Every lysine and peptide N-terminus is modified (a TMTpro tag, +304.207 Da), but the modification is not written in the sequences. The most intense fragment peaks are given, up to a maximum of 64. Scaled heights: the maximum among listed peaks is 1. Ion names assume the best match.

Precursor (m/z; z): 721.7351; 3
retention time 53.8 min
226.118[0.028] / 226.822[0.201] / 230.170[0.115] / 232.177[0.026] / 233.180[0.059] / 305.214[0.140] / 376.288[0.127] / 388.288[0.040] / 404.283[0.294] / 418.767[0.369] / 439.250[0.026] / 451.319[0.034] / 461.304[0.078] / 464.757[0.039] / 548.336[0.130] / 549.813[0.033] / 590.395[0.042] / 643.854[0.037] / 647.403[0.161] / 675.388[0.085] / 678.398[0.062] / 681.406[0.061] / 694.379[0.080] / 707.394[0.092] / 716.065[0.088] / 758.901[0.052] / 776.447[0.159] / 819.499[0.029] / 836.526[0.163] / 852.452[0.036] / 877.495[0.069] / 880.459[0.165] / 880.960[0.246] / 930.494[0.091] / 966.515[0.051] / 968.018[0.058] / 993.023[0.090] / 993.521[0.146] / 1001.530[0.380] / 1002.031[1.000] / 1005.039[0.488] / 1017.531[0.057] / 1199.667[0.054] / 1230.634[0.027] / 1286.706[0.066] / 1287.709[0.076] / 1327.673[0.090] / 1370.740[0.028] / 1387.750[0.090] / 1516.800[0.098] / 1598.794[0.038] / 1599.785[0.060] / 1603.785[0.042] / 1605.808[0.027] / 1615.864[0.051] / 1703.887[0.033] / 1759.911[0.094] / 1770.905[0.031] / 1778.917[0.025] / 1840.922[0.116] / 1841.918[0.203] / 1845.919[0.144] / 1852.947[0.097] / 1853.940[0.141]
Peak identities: 836.526 = y4 | 418.767 = y4^2 | 549.813 = y6^2 +FD | 1199.667 = y7 +T | 1286.706 = y8 +S | 643.854 = y8^2 | 1387.750 = y9 +T | 694.379 = y9^2 | 1516.800 = y10 +E | 758.901 = y10^2 | 1615.864 = y11 +V | 1759.911 = y13 +GS | 880.459 = y13^2 | 404.283 = b1 +V | 461.304 = b2 +G | 548.336 = b3 +S | 647.403 = b4 +V | 776.447 = b5 +E | 877.495 = b6 +T | 1327.673 = b10 | 590.395 = y2-17 | 819.499 = y4-17 | 376.288 = a1 | 716.065 = precursor-17^3 | 305.214 = cleaved tag | 880.960 = y13^2+i | 1287.709 = y8+i
Assignment: VGSVETSTFDTQKR
Chance of being right: 99%
Bonds covered: 9 of 13; Order not shown by the fragments: F9-D10, T11-R14

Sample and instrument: The proteins were cleaved with trypsin. The spectra were recorded on Orbitrap Fusion Lumos.